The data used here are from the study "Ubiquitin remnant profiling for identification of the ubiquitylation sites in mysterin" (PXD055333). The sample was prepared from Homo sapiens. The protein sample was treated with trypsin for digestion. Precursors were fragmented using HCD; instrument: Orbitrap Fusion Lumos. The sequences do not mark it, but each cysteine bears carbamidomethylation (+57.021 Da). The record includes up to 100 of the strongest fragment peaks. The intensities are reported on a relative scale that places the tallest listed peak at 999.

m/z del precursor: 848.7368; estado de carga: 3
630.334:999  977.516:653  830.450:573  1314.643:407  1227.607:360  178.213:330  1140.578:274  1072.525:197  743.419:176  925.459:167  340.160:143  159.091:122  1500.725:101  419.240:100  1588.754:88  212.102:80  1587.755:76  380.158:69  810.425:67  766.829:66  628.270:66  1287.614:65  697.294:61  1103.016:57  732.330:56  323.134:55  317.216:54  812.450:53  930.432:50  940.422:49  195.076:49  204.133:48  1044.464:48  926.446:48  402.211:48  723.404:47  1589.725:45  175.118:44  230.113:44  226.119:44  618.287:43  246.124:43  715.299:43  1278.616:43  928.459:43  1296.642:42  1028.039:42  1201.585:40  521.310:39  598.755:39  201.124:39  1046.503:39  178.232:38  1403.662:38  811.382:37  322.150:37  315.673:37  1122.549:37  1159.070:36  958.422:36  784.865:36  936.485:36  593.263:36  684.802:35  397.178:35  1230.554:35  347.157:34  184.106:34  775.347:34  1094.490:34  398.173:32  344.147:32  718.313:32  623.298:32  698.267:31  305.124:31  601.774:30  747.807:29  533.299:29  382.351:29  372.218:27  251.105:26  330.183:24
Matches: {"NPQGGSSSK[+114.0429]SWSSYFSLPNPFR": "99%"}
Modifications: a diglycine remnant of ubiquitin on K9
Formula: C113H162N32O36
Calculated monoisotopic mass: 2543.1829 Da
Error: +2.2 ppm
Matched intensity: 68%
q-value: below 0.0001
Organism: Homo sapiens
Neutral mass: 2543.189 Da
Stretches of unproven order: N1-P2, G5-S7, P18-N19, P20-F21
Peak annotations: 630.334 is y5 | 977.516 is y8 | 830.450 is y7 | 1314.643 is y11 | 1227.607 is y10 | 1140.578 is y9 | 743.419 is y6 | 340.160 is b3 | 159.091 is immonium W | 1500.725 is y12 | 419.240 is y3 | 1588.754 is y13 13C | 212.102 is b2 | 1587.755 is y13 | 380.158 is b4-17 | 628.270 is b7 | 697.294 is b8-18 | 1103.016 is y19(2+) | 323.134 is b3-17 | 812.450 is y7-18 | 195.076 is b2-17 | 1044.464 is b10 | 402.211 is y3-17 | 175.118 is y1 | 226.119 is PQ internal | 715.299 is b8 | 1296.642 is y11-18 | 201.124 is SL internal | 322.150 is b3-18 | 315.673 is y5(2+) | 397.178 is b4 | 1230.554 is b11 | 184.106 is a2 | 398.173 is SYF internal | 698.267 is b8-17 | 372.218 is y6(2+)